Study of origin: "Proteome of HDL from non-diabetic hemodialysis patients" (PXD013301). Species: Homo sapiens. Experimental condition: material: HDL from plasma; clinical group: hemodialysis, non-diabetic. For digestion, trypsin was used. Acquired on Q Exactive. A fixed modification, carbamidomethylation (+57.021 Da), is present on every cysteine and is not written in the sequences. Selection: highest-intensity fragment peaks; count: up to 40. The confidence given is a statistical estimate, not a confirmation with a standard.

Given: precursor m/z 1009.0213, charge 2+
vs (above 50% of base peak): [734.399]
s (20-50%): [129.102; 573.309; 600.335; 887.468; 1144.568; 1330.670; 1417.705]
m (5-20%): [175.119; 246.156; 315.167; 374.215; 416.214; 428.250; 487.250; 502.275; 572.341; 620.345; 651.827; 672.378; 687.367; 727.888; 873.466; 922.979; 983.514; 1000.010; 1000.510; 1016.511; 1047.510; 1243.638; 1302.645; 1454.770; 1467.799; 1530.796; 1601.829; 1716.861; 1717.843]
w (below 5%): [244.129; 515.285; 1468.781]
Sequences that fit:
1. TAKDALSSVQESQVAQQAR [almost certain]
Formula: C82H141N27O32
Mass error: +2.2 ppm
Intensity explained: 63%
Backbone bonds with an ion: 16 of 18
From protein: Apolipoprotein C-III (APOC3, P02656)
Protein positions: 42-60
Organism: Homo sapiens
Ions assigned: {"175.119": "y1", "244.129": "internal-KD", "246.156": "y2", "315.167": "internal-AKD", "374.215": "y3", "416.214": "b4", "428.250": "internal-KDAL", "487.250": "b5", "502.275": "y4", "572.341": "a6", "573.309": "y5", "600.335": "b6", "672.378": "y6", "687.367": "b7", "873.466": "b9", "887.468": "y8", "922.979": "y17^2", "983.514": "b10-18", "1000.010": "parent-18^2", "1000.510": "parent-17^2", "1016.511": "y9", "1144.568": "y10", "1243.638": "y11", "1330.670": "y12", "1417.705": "y13", "1530.796": "y14", "1601.829": "y15", "1716.861": "y16"}